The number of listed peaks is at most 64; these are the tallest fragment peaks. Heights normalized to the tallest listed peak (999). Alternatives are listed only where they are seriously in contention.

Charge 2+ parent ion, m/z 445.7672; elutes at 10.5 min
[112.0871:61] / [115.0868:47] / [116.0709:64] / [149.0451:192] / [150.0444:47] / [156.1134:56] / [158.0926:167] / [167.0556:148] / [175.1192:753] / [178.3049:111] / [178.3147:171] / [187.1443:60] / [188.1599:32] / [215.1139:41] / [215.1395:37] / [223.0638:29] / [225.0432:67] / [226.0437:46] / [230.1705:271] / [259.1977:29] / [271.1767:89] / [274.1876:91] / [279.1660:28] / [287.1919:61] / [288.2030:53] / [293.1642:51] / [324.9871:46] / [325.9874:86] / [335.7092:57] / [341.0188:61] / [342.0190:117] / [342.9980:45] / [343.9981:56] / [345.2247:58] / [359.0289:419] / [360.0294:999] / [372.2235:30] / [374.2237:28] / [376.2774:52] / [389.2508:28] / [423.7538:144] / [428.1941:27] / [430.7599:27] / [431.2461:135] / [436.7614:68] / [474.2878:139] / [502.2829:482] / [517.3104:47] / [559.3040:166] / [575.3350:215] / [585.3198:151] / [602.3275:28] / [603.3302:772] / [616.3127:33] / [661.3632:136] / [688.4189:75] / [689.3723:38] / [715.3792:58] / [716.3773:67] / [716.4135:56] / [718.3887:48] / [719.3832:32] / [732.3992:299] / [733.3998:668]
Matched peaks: y1 +R at 175.1192 | y2 +I at 288.2030 | y3 +T at 389.2508 | y5 +GA at 517.3104 | b1 +[TMT6plex]-G at 287.1919 | b2 +S at 374.2237 | b3 +G at 431.2461 | b4 +A at 502.2829 | b5 +T at 603.3302 | b6 +I at 716.4135 | y1-NH3 at 158.0926 | y2-NH3 at 271.1767 | y3-NH3 at 372.2235 | b5-H2O at 585.3198 | a1 at 259.1977 | a4 at 474.2878 | a5 at 575.3350 | a6 at 688.4189 | parent-H2O++ at 436.7614 | R-NH3 immonium at 112.0871 | cleaved tag at 230.1705
Interpretation: [TMT6plex]-GSGATIR
ID confidence: near certain
PTMs: a TMT 6/10/11-plex tag on the N-terminus
Cleavages seen: 6 of 6
Observed mass: 889.520 Da

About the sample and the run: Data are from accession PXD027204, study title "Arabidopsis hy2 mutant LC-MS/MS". The biological source of the sample is Arabidopsis thaliana. Experimental condition: strain: Col-4; material: seedlings; genotype: wild type; medium: half-strength Murashige and Skoog, 1% sucrose, agar; fraction: 5. The protein sample was treated with trypsin for digestion. Acquisition: HCD on Orbitrap Fusion Lumos.